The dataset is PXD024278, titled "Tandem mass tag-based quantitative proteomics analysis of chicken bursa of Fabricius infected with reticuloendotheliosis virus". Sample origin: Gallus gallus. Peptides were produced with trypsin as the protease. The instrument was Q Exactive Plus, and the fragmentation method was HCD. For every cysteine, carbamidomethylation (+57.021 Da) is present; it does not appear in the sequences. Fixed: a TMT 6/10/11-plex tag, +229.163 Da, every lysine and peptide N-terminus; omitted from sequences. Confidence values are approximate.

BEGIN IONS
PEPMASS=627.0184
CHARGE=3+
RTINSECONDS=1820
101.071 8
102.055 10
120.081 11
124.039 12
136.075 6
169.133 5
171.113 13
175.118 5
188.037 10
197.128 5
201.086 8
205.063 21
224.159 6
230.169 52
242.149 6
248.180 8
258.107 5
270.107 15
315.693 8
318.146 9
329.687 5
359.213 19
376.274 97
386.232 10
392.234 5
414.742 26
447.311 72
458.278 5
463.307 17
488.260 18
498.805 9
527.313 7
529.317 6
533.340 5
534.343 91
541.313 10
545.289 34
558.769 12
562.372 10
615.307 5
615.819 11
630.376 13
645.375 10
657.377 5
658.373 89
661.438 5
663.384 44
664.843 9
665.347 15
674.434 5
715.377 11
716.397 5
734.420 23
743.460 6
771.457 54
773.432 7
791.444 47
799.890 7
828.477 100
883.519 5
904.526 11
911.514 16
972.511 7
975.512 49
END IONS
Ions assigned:
b(5)+	828.48
y(1)+	376.27
y(3)+	534.34
b(3)+	658.37
y(2)+	447.31
b(4)+	771.46
intact tag	230.17
b(6)+	975.51
y(6)+	791.44
y(4)+	663.38
b(2)+	545.29
y(5)+	734.42
int(GM[Oxidation])	205.06
b(1)+	359.21
b(6)-CH4SO+	911.51
a(3)+	630.38
int(IG)	171.11
y(7)+	904.53
imm. E	102.06
y(4)-H2O+	645.38
int(IGM[Oxidation])	318.15
int(AE)	201.09
y(6)-H2O+	773.43
int(LGA)	242.15
a(4)+	743.46
y(2)++	224.16
int(GAE)	258.11
Candidates, best first:
1. EWLIGM[Oxidation]LGAESAK	99%
Modified residues: oxidation on M6; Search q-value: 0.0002; Protein: DNA topoisomerase 2-alpha (TOP2A, O42130); Location: 1036-1048